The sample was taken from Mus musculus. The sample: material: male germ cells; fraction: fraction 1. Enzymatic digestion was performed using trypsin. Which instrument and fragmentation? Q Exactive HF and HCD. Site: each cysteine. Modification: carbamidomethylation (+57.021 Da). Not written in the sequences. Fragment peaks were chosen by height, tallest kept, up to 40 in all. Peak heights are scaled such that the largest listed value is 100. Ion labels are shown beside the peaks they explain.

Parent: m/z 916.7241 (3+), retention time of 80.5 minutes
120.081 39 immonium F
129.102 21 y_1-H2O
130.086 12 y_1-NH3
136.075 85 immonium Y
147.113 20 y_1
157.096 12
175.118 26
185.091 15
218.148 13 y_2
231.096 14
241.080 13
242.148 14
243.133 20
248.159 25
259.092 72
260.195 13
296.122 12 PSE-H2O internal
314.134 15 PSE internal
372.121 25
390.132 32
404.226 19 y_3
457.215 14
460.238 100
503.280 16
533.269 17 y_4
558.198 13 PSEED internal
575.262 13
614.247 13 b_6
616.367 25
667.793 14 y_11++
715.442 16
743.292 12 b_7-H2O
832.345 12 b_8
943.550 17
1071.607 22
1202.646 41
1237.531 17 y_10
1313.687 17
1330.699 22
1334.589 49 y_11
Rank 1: EADPSNFANFSAYPSEEDMIEWAK
Confidence: probable, 90%
Alternative assignments: none
PTMs: none
Formula: C122H170N28O43S
Precursor error: -7.0 ppm
Share of listed intensity explained: 40%
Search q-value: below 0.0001
Source protein: Epidermal growth factor receptor substrate 15 (Eps15, P42567)
Residues: 838-861